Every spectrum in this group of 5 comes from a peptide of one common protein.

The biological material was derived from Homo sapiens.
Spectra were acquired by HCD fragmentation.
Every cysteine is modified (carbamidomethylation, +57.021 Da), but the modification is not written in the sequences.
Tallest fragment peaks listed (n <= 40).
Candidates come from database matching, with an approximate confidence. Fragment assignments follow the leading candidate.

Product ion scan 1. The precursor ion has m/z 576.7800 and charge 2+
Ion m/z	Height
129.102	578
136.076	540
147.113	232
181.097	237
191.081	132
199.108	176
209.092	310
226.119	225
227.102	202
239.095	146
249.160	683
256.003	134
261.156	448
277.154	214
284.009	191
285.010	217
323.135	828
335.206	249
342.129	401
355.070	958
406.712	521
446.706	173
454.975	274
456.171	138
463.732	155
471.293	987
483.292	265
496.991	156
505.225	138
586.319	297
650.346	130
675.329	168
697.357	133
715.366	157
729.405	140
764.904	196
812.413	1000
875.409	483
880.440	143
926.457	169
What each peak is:
y1 147.113
y2 261.156
y4 471.293
y5 586.319
y6 715.366
y7 812.413
y7(2+) 406.712
y8 926.457
y8(2+) 463.732
b2 227.102
y1-H2O 129.102
y6-H2O 697.357
b2-H2O 209.092
b3-H2O 323.135
a2 199.108
internal PED 342.129
internal NPED 456.171
Matches:
1. EPNPEDPLNK	near certain

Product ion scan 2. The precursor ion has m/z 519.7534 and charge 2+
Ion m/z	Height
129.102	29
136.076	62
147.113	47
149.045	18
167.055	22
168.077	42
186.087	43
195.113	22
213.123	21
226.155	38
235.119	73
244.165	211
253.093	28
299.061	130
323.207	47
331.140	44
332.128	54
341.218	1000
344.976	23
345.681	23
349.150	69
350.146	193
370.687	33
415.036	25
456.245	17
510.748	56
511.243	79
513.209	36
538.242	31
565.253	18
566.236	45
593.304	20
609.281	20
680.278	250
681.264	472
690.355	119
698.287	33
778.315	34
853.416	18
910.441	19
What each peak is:
y1 147.113
y2 244.165
y3 341.218
y4 456.245
y5 593.304
y6 690.355
y6(2+) 345.681
y7 853.416
y8 910.441
b2 186.087
b3 349.150
b6 698.287
y1-H2O 129.102
y2-H2O 226.155
y3-H2O 323.207
b2-H2O 168.077
b3-H2O 331.140
b5-H2O 565.253
b5-NH3 566.236
b6-H2O 680.278
b6-NH3 681.264
b7-NH3 778.315
precursor-H2O(2+) 510.748
precursor-NH3(2+) 511.243
internal PP 195.113
internal PH 235.119
internal HD 253.093
internal PHD 350.146
internal YPHD 513.209
imm. Y 136.076
Matches:
1. QGYPHDPPK	near certain

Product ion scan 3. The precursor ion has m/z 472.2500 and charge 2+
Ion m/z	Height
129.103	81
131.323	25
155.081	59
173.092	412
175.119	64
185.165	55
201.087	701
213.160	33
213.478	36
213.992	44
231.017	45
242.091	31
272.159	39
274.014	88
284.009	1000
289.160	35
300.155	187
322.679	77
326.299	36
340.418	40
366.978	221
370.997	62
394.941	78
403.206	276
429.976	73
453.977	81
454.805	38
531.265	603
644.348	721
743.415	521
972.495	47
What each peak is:
y1 175.119
y2 289.160
y3 403.206
y4 531.265
y5 644.348
y5(2+) 322.679
y6 743.415
b2 201.087
b3 300.155
a2 173.092
a3 272.159
internal VL-CO 185.165
internal VL 213.160
Matches:
1. AEVLQNNR	near certain

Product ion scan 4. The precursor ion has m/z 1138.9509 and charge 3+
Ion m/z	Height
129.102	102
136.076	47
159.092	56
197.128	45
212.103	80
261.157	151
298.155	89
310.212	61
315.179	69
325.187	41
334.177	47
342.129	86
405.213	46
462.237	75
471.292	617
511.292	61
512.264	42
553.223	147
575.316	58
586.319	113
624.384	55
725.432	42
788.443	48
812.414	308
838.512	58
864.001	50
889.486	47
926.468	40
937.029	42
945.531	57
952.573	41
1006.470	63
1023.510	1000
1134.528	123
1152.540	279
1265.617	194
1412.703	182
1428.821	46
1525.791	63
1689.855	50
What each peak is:
y2 261.157
y4 471.292
y5 586.319
y7 812.414
y8 926.468
y9 1023.510
y9(2+) 512.264
y10 1152.540
y11 1265.617
y12 1412.703
y13 1525.791
b2 315.179
b5 624.384
b6 725.432
b7 838.512
b8 952.573
b12 1428.821
b15(2+) 864.001
b16(2+) 945.531
y1-H2O 129.102
y9-NH3 1006.470
y10-H2O 1134.528
b2-NH3 298.155
b9-H2O(2+) 511.292
b16-NH3(2+) 937.029
internal PV 197.128
internal PN 212.103
internal PVL 310.212
internal PLN 325.187
internal IYG 334.177
internal PED 342.129
internal LQY 405.213
internal YGLQ 462.237
internal PNPED 553.223
imm. Y 136.076
imm. W 159.092
Matches:
1. WKPVLTINSIIYGLQYLFLEPNPEDPLNK	near certain

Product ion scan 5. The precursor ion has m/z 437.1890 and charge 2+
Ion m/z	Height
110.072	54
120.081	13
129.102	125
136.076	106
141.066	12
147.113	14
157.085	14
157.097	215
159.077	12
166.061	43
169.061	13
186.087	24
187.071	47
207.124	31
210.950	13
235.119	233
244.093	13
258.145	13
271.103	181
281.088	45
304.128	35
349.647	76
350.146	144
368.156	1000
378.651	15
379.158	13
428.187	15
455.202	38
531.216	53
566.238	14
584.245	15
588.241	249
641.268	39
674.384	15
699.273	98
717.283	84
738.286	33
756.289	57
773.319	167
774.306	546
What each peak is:
y2 271.103
y3 368.156
y4 531.216
y5 588.241
y6 717.283
y7 774.306
b2 157.097
y3-H2O 350.146
y6-H2O 699.273
y7-H2O 756.289
y7-H2O(2+) 378.651
a2 129.102
a3 258.145
precursor-H2O(2+) 428.187
internal GQ[+0.9840]-CO 159.077
internal GQ[+0.9840] 187.071
internal PH-CO 207.124
internal PH 235.119
internal GQ[+0.9840]G 244.093
internal GYPH 455.202
imm. H 110.072
imm. Y 136.076
Matches:
1. VGQ[+0.9840]GYPHD	near certain

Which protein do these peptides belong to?
NEDD8-conjugating enzyme Ubc12 (UBE2M, P61081).

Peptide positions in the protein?
VGQGYPHD (82-89), QGYPHDPPK (84-92), WKPVLTINSIIYGLQYLFLEPNPEDPLNK (119-147), EPNPEDPLNK (138-147), AEVLQNNR (150-157).

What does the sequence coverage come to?
Of 183 residues, they cover 48 (26%).